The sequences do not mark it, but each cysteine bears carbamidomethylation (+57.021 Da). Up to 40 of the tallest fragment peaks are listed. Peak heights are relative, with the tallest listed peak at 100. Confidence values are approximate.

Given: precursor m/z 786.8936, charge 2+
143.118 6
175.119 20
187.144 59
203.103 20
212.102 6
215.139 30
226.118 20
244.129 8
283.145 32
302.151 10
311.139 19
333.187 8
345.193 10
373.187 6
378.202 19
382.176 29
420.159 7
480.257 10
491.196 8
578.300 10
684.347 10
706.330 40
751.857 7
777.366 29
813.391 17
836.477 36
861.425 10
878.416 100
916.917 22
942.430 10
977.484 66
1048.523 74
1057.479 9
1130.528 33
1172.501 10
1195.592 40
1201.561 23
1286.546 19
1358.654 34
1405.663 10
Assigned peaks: 175.12 = y1 +R, 706.33 = y6, 777.37 = y7 +A, 878.42 = y8 +T, 977.48 = y9 +V, 1048.52 = y10 +A, 1195.59 = y11 +F, 1358.65 = y12 +Y, 215.14 = b2 +TI, 378.20 = b3 +Y, 578.30 = b5-H2O, 187.14 = a2, 283.15 = int. YF-CO, 311.14 = int. YF, 382.18 = int. YFA
Peptide matches:
1. TIYFAVTANSVACR	99%
Chemical formula: C69H109N19O21S
Mass error: -2.5 ppm
Share of listed intensity explained: 64%
Cleavages seen: 8 of 13
Taxon: Mus musculus
Measured neutral mass: 1571.773 Da
Stretches of unproven order: T1-I2, N9-C13

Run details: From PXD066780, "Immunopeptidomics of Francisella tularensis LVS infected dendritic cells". The study identifies MHC class II peptides from Francisella tularensis presented by mouse bone marrow-derived dendritic cells infected with the LVS strain or its dsbA deletion mutant, with lipopolysaccharide-stimulated uninfected cells as controls. It also compares the proteomes of in vitro cultured LVS and LVS dsbA mutant bacteria by label-free quantitation. MHC-II (I-Ab) complexes were immunoprecipitated with Y-3P antibody, acid-eluted and cleaned by SCX and C18 solid-phase extraction. Bacterial pellets were lysed in SDC and digested with Lys-C/trypsin. Nano-LC C18 reversed phase with positive-mode HCD DDA on a Q Exactive. Keep in mind that nobody digested this sample with a protease before measuring it. The instrument used was Q Exactive.